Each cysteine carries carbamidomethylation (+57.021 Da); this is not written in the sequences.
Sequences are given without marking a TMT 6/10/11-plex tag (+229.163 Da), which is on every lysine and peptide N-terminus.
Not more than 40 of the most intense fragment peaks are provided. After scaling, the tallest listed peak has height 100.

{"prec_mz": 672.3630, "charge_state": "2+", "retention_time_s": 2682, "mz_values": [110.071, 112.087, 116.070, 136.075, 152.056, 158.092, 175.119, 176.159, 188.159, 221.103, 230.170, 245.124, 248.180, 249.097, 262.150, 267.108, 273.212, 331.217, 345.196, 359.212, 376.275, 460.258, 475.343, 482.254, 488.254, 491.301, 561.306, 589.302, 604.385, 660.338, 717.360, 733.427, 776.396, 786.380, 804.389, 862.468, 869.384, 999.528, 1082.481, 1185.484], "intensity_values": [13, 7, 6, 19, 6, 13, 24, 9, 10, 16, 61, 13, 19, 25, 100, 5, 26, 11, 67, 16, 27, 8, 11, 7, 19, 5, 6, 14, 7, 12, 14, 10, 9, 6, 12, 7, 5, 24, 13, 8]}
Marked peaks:
376.275  y1
475.343  y2
604.385  y3
733.427  y4
862.468  y5
999.528  y6
345.196  b1
482.254  b2
869.384  b5
110.071  imm H
230.170  intact tag
Matches: {"N[+0.9840]HEEEVK": "99%"}
Modifications: deamidation on N1; Molecular formula: C52[13C]8H96N12[15N]2O20; Calculated mass: 1342.7134 Da; Precursor mass error: -1.5 ppm; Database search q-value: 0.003; Species: Homo sapiens; Order not fixed by the main ion series: none

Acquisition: The biological material was derived from Homo sapiens. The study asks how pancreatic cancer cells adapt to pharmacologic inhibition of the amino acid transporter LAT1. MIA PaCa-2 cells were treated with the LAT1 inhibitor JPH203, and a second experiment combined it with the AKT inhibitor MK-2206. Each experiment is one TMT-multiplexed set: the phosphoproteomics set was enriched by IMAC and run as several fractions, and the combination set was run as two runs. Conditions of this sample: strain: MIA PaCa-2; material: cells. The proteins had been digested by trypsin. Analysis was carried out on Q Exactive.